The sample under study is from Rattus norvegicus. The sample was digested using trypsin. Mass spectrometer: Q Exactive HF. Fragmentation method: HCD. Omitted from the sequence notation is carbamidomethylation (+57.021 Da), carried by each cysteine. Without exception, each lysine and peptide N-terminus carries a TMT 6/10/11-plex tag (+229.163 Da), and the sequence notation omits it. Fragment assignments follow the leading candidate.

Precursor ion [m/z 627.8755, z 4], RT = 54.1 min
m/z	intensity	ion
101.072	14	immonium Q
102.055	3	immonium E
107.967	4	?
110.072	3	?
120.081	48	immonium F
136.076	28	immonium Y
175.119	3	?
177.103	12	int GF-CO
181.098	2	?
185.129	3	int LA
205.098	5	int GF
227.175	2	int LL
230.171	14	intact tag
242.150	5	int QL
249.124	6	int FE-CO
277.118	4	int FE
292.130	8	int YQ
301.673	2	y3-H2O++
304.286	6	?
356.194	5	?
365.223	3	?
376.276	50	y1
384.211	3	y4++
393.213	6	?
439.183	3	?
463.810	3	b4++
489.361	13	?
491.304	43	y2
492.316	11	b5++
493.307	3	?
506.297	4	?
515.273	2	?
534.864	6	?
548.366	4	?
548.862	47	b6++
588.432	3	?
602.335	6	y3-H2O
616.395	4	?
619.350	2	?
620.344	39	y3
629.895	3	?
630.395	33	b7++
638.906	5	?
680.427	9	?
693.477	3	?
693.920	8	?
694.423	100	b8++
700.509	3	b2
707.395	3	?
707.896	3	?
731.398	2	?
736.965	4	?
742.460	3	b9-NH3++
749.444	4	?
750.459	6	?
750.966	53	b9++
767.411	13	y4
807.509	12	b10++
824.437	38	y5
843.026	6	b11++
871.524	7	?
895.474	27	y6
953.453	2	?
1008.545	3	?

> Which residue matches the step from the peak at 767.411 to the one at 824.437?
Between the peaks lies a gap of 57.026, matching glycine (G), for which the residue mass is 57.021.

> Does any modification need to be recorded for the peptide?
The answer is no.

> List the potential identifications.
1. LKPEGLYQLLAGFEDK (near certain, 99%)